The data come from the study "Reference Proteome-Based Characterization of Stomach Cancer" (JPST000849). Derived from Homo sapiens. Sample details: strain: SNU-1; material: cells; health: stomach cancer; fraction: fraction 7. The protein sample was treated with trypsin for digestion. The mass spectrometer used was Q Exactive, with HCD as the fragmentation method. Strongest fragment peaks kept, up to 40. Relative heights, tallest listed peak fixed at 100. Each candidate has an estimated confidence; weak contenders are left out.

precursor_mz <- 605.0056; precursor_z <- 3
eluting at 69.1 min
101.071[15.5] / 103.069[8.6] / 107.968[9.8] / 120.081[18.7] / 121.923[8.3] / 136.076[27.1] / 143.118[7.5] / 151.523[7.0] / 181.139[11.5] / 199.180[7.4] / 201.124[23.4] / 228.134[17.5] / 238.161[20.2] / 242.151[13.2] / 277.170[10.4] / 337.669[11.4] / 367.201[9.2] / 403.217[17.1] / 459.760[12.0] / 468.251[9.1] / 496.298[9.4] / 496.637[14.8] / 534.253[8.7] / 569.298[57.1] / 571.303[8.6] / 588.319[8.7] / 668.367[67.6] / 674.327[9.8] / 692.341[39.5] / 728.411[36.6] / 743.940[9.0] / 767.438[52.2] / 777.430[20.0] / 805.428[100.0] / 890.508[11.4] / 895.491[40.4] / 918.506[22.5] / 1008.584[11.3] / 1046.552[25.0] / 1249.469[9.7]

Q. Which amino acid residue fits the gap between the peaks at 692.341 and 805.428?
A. Delta = 113.087; match: leucine or isoleucine (L/I) (residue mass 113.084).

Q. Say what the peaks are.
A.
181.14 → y1
238.16 → y2
367.20 → y3
468.25 → y4
569.30 → y5
668.37 → y6
767.44 → y7
895.49 → y8
1008.58 → y9
277.17 → b2
692.34 → b7
805.43 → b8
403.22 → b8^2+
918.51 → b9
459.76 → b9^2+
1046.55 → b10
674.33 → b7-18
337.67 → b7-18^2+
777.43 → a8
890.51 → a9
201.12 → internal-SL
228.13 → internal-QV
242.15 → internal-IQ
101.07 → Q immonium

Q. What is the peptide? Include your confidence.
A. NR[Label:13C(6)]PSSGSLIQVVTTEGR[Label:13C(6)]
Assignment confidence: very strong

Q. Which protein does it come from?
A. Dihydropteridine reductase (QDPR, P09417), residues 220 to 236.

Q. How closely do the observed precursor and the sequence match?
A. By calculation the m/z is 605.0037, which means an error of +3.2 ppm.

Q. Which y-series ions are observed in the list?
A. y1, y2, y3, y4, y5, y6, y7, y8 and y9.

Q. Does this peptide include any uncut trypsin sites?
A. Zero.